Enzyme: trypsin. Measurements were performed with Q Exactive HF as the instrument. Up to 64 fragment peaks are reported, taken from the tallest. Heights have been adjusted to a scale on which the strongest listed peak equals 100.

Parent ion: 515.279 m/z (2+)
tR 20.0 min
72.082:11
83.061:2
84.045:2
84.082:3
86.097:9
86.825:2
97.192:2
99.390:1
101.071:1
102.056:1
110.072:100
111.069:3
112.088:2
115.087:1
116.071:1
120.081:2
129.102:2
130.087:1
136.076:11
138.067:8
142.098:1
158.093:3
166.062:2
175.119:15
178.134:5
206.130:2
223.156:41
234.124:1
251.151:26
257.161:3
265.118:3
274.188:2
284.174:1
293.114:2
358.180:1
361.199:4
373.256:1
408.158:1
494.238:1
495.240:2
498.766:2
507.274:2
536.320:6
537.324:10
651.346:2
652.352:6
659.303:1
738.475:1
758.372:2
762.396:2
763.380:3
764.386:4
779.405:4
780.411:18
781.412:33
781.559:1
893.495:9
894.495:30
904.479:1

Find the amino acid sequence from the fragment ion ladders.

The precursor ion (m/z 515.279, charge 2+) has a neutral mass of 1028.543 Da.

y ions: C-terminus first, starting mass water plus a proton (19.018):
y1 175.119: +156.101 = R
y2 274.188: +99.069 = V
y3 373.256: +99.068 = V
y4 536.320: +163.064 = Y
y5 651.346: +115.026 = D
y6 779.405: +128.059 = Q
From: last y ion; to: whole peptide (MH+); difference: 250.15 = a gap (could be H + L/I, in either order)

Series: b; read from: N-terminus; start: a proton (1.007):
b2 251.151: +250.144 = a gap (could be H + L/I, in either order)
b4 494.238: +243.087 = a gap (could be D + Q, or E + N, or G + W, in either order)

Combined: <gap 250.144>QDYVVR. These steps give only the mass of each gap.

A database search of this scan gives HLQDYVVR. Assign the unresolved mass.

- HL: calculated 250.143, observed 250.144
Peptide mass: 1028.540 Da (calculated).

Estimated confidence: 99%
Labelled peaks: y1 at 175.119; y2 at 274.188; y3 at 373.256; y4 at 536.320; y5 at 651.346; y6 at 779.405; b2 at 251.151; b4 at 494.238; y1-NH3 at 158.093; y2-NH3 at 257.161; b3-H2O at 361.199; a2 at 223.156; imm(V) at 72.082; imm(Q-NH3) at 84.045; imm(L/I) at 86.097; imm(Q) at 101.071; imm(H) at 110.072; imm(R-NH3) at 112.088; imm(Y) at 136.076